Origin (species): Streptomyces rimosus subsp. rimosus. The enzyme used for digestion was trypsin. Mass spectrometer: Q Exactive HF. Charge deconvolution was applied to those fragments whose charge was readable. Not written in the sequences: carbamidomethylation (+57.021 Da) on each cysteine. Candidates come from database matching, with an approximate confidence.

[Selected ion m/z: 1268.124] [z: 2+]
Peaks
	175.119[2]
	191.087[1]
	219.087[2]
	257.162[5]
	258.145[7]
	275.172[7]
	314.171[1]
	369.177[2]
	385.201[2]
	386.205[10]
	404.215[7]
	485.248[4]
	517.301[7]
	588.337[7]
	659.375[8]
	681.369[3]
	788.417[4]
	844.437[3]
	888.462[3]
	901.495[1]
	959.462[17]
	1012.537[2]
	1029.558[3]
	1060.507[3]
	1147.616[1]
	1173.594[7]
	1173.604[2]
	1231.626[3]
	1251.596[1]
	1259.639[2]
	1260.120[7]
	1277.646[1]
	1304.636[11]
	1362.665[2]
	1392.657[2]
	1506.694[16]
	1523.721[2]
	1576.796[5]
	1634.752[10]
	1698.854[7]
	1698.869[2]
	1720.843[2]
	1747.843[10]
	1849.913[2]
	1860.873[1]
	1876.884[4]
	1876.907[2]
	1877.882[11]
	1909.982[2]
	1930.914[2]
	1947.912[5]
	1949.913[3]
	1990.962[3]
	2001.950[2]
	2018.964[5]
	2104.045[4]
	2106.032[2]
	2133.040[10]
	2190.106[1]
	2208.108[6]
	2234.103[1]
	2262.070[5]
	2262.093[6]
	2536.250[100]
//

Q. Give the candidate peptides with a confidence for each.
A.
  NVDRPVYDTLMSDQLEAAIEQK: very high, 99%

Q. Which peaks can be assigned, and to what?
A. {"y2-H2O+": 257.16, "y2-NH3+": 258.15, "y2+": 275.17, "internal LEA": 314.17, "y3-H2O+": 386.21, "y3+": 404.22, "b4+": 485.25, "y4+": 517.30, "y5+": 588.34, "y6+": 659.38, "b6+": 681.37, "y7+": 788.42, "b7+": 844.44, "y8+": 901.50, "b8+": 959.46, "y9-NH3+": 1012.54, "y9+": 1029.56, "b9+": 1060.51, "b10+": 1173.59, "y11+": 1231.63, "b11+": 1304.64, "y12+": 1362.67, "b13+": 1506.69, "y14+": 1576.80, "b14+": 1634.75, "b15+": 1747.84, "b16+": 1876.88, "b17-NH3+": 1930.91, "b17+": 1947.91, "a18+": 1990.96, "b18-NH3+": 2001.95, "b18+": 2018.96, "y19-NH3+": 2190.11}

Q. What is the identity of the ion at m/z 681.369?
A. What appears at m/z 681.369 is b6+, namely the first 6 residues (NVDRPV), charge 1+.